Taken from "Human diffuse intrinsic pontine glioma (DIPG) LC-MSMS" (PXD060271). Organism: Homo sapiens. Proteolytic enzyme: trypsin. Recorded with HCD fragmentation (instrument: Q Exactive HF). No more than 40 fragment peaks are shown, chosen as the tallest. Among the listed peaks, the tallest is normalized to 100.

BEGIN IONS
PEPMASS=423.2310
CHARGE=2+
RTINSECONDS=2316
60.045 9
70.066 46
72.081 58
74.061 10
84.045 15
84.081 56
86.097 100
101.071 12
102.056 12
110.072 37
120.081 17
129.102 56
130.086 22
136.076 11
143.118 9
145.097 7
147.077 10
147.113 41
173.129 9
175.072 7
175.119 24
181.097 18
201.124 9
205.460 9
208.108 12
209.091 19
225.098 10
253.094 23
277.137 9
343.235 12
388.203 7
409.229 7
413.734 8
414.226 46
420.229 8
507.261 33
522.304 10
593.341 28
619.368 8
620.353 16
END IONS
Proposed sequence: QPISC(+71.04)VK (0.75)
Observed mass: 844.447 Da
What each peak is:
86.10	immonium L/I
72.08	immonium V
129.10	y1-H2O
84.08	immonium K-NH3
70.07	immonium P
414.23	parent-H2O++
147.11	y1
507.26	y4
130.09	y1-NH3
209.09	b2-NH3
620.35	y5
84.05	immonium Q-NH3
208.11	b2-H2O
101.07	a1
60.05	immonium S
201.12	IS internal
173.13	IS-CO internal
420.23	y3